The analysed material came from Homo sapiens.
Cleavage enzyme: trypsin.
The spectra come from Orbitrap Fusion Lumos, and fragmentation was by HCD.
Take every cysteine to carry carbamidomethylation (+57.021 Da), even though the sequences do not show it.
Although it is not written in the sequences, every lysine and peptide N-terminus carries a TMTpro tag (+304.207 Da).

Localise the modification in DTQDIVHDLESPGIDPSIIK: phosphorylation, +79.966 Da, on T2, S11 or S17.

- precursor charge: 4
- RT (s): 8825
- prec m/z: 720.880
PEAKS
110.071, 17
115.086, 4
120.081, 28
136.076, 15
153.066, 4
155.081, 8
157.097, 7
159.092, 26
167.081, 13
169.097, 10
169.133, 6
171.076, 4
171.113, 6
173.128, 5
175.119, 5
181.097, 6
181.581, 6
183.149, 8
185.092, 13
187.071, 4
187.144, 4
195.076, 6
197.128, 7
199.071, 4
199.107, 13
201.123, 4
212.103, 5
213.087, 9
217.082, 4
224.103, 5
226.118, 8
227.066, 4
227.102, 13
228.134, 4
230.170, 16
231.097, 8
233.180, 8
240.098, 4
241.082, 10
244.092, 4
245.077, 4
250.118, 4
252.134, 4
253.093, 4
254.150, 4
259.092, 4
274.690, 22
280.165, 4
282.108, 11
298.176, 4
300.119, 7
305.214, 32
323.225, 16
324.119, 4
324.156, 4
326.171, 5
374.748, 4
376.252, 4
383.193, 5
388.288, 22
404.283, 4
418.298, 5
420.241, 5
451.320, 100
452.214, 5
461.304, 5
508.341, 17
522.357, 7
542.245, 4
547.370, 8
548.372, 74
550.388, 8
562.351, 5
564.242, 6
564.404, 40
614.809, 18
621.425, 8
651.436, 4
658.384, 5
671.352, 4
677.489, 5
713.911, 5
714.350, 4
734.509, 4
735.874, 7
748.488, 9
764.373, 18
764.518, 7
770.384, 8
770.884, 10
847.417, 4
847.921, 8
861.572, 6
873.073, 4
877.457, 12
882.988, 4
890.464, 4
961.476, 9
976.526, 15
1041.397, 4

Agreement with y4 at 764.518 and y5 at 861.572 is found for S11 but not for S17. The signal assigned to b8²⁺ at 614.809, b4 at 764.373 and b6 at 976.526 is compatible with S11 and not with T2. The modified site is S11, giving DTQDIVHDLES(+79.97)PGIDPSIIK.

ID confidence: 99%
Peak labels: immonium H (110.071), internal PSI-H2O (280.165), internal DPS-H2O (282.108), internal PSI (298.176), internal DPS (300.119), whole tag (305.214), internal IDP (326.171), internal PGID (383.193), b1 (420.241), y1 (451.320), y2 (564.404), b8²⁺ (614.809), b9²⁺ (671.352), y3 (677.489), b10²⁺ (735.874), b4 (764.373), y4 (764.518), b11-H3PO4²⁺ (770.384), b11-H3PO4²⁺ isotope (770.884), b13-H3PO4²⁺ (847.417), b13-H3PO4²⁺ isotope (847.921), y5 (861.572), b5 (877.457), b15-H3PO4²⁺ (961.476), b6 (976.526)